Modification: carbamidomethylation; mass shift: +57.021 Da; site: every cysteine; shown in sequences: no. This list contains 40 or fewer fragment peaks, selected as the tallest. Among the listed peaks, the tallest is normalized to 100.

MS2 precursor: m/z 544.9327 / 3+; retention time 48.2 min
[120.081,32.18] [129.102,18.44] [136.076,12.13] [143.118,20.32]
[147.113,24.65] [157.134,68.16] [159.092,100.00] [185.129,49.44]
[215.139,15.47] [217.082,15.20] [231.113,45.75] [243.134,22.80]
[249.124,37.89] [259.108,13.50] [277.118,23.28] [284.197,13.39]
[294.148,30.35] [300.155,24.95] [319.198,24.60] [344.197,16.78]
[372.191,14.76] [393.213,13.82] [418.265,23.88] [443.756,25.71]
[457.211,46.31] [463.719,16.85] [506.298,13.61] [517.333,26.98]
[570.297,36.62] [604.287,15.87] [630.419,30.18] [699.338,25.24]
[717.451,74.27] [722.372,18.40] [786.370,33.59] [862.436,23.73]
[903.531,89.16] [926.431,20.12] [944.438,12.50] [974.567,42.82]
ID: EFIEGLGTSELYM(ox)K
Estimated probability: 99%
Runners-up: none found
PTMs: oxidation on M13
Elemental formula: C73H113N15O25S
Monoisotopic mass: 1631.7753 Da
Explained intensity: 39%
Bonds covered: 8 of 13
Measured neutral mass: 1631.776 Da
Fragment annotation:
120.081 immonium F
129.102 y1-H2O
136.076 immonium Y
147.113 y1
249.124 a2
259.108 b2-H2O
277.118 b2
294.148 y2
300.155 internal-IEG
372.191 b3-H2O
393.213 y3-CH4SO
457.211 y3
463.719 y8-H2O²⁺
506.298 y4-CH4SO
570.297 y4
699.338 y5
722.372 y6-CH4SO
786.370 y6
926.431 y8-H2O
944.438 y8

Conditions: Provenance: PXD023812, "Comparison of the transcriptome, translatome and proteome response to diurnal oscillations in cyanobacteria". This sample is of Synechocystis sp. PCC 6803 substr. GT-I origin. Experimental condition: strain: PCC 6803 substrain GT-I; material: cells; medium: BG-11; setting: turbidostat photobioreactor, artificial day-night light regime, 7% CO2. Enzyme: trypsin. Acquired on Q Exactive HF with HCD.